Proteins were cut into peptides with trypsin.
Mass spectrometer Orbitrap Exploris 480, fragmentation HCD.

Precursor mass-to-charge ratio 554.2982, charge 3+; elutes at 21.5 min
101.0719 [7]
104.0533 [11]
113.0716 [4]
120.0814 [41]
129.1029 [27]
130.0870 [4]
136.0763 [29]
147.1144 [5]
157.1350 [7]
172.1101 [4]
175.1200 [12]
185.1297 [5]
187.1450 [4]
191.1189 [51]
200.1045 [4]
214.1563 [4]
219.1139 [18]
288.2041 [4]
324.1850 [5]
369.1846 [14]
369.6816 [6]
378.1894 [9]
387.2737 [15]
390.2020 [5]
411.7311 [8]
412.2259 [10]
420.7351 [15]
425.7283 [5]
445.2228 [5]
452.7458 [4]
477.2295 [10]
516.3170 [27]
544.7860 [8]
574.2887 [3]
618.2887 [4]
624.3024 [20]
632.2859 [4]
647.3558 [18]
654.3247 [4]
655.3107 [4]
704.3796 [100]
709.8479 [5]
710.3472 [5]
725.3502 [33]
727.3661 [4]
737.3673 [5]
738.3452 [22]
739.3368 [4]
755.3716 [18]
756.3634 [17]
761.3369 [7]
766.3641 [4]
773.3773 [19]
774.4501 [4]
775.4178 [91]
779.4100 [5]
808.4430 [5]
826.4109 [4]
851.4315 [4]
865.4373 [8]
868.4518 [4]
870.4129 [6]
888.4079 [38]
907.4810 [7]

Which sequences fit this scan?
{"QATKDAGTIAGMEVLR": 0.99}

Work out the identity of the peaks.
y6+ at 704.3796, y7+ at 775.4178, y4+ at 516.3170, b8+ at 773.3773, b8-H2O+ at 755.3716, y5+ at 647.3558, b8-NH3+ at 756.3634, y3+ at 387.2737, y1+ at 175.1200, imm M at 104.0533, b4-NH3+ at 412.2259, b8-H2O++ at 378.1894, a1+ at 101.0719, int(IA-CO) at 157.1350, y5++ at 324.1850, int(IA) at 185.1297, b2+ at 200.1045, b7-NH3+ at 655.3107, y2+ at 288.2041, b9-H2O+ at 868.4518, a2+ at 172.1101, b7-H2O+ at 654.3247
Further peaks fit a co-eluting peptide: AFYTFSGGEK, 2+, precursor 553.76. Ions: y1+ at 147.1144, b2+ at 219.1139, y4+ at 390.2020, y5+ at 477.2295, y6+ at 624.3024, y7+ at 725.3502